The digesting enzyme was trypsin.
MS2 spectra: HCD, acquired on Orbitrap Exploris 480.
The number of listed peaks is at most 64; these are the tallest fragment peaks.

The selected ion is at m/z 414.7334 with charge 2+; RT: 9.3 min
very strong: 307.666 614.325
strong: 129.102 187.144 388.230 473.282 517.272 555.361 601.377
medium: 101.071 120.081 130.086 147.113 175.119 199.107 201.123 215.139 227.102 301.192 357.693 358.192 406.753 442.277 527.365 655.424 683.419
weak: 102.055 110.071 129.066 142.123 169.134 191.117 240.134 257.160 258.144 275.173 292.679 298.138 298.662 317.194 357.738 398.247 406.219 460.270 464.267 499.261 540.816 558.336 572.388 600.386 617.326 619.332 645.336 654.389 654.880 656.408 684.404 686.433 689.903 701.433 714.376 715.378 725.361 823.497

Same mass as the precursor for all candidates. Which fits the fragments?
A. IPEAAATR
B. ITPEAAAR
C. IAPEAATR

B, sequence ITPEAAAR.

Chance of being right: 0.99
Explained peaks: 102.06 E immonium, 175.12 y1, 187.14 a2, 215.14 b2, 298.14 internal-PEA, 298.66 y6-H2O(2+), 307.67 y6(2+), 317.19 y3, 358.19 y7(2+), 388.23 y4, 406.22 parent-NH3(2+), 499.26 y5-H2O, 517.27 y5, 614.33 y6, 715.38 y7